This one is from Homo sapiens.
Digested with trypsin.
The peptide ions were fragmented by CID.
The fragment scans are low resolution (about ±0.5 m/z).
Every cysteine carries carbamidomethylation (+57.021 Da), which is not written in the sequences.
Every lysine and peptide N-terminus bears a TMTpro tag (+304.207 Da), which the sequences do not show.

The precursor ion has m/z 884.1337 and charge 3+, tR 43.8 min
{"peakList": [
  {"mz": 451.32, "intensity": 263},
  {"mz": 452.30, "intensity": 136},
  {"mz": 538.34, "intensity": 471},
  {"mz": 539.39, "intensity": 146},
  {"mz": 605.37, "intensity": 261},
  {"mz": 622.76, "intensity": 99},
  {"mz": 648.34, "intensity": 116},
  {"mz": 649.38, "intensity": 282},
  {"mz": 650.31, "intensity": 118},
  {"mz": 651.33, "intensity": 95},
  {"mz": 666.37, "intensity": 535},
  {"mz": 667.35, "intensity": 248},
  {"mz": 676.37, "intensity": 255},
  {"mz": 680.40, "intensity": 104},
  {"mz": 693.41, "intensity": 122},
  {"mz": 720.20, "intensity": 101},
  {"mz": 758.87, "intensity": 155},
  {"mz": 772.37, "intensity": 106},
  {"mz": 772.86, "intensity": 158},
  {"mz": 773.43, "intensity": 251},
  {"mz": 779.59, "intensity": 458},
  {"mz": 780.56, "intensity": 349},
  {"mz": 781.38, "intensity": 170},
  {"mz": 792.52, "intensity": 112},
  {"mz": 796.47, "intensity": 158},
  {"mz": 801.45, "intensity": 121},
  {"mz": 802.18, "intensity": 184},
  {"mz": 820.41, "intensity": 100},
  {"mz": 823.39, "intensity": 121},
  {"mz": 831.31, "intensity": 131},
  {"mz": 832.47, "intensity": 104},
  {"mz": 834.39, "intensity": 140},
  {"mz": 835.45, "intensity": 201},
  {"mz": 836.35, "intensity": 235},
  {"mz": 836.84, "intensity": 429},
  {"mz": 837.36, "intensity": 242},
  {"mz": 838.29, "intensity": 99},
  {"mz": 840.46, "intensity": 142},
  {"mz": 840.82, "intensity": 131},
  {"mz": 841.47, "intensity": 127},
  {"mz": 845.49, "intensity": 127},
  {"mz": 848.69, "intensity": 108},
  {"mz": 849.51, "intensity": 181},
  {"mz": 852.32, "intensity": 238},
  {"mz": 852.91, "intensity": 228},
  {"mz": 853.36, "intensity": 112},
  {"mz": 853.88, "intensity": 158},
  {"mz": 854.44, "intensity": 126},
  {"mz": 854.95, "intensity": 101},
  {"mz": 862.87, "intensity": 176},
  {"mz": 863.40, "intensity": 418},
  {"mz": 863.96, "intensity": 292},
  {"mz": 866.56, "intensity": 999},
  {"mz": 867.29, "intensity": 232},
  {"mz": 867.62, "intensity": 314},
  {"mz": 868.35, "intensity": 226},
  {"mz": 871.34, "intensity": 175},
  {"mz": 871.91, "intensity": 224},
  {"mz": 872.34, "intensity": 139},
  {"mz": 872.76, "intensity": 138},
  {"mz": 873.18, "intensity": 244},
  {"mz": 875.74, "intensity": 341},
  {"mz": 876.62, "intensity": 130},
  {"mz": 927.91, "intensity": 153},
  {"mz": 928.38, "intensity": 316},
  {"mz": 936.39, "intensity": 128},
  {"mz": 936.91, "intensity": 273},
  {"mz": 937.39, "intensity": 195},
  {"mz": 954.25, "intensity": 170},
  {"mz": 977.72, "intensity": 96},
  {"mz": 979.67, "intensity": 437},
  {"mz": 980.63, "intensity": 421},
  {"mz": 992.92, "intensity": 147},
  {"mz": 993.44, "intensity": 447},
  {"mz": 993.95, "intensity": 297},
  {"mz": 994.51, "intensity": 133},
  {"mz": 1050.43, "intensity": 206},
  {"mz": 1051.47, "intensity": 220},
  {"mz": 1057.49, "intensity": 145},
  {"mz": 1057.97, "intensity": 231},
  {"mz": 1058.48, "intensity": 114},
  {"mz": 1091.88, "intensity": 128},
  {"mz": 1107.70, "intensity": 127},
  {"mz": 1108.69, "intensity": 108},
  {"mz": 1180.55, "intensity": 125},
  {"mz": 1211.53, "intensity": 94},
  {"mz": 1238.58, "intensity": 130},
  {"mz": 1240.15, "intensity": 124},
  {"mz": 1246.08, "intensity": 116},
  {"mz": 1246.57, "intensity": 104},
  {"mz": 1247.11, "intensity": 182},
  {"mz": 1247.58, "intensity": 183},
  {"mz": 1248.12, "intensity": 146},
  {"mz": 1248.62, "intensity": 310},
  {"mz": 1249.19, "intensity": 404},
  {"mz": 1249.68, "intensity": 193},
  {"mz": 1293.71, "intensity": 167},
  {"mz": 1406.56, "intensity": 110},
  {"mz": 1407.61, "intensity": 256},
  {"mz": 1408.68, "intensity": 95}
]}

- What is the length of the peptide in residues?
  The peptide has 18 residues.

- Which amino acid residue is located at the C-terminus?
  K = lysine.

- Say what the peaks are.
  451.32  y1 +K
538.34  y2 +S
666.37  y3 +Q
779.59  y4 +I
979.67  y6 +SL
1107.70  y7 +Q
676.37  b3 +QNE
834.39  b5 +SA
1050.43  b7 +TD
772.37  b11²⁺
836.84  b12²⁺ +Q
993.44  b15²⁺ +SLI
649.38  y3-NH3
539.39  y2+i
650.31  y3-NH3+i
667.35  y3+i
1108.69  y7+i

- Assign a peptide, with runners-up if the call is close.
  #1 QNESATDEINHQSLIQSK 98%

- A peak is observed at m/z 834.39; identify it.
  m/z 834.39 is labelled b5, which refers to the first 5 residues (QNESA), charge 1+.